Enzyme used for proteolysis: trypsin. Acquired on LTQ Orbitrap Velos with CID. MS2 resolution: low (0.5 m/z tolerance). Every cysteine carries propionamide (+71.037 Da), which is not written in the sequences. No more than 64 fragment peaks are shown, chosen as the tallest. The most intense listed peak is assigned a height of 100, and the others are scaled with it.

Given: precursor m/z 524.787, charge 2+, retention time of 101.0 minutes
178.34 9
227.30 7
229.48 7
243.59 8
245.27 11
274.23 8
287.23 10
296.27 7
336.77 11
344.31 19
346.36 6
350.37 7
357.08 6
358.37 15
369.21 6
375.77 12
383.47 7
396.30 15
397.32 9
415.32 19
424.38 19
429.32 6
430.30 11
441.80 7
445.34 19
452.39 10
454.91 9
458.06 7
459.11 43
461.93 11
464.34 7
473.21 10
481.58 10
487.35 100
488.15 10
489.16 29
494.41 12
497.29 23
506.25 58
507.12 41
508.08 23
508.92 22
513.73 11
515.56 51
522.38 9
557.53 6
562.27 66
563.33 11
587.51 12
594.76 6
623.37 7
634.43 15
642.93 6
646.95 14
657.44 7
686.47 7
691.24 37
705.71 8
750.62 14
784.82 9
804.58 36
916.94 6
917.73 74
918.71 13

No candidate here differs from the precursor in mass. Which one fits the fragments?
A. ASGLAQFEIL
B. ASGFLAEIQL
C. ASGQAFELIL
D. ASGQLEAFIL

The answer is ASGQAFELIL, option C. Matched b and y ions per candidate: 3 for A, 2 for B, 11 for C and 6 for D.

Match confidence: 0.99
Fragment annotation: 227.30 [y2-H2O+], 245.27 [y2+], 344.31 [b4+], 358.37 [y3+], 415.32 [b5+], 487.35 [y4+], 488.15 [y4+ M+1], 515.56 [prec-H2O++], 562.27 [b6+], 563.33 [b6+ M+1], 634.43 [y5+], 691.24 [b7+], 705.71 [y6+], 804.58 [b8+], 917.73 [b9+], 918.71 [b9+ M+1]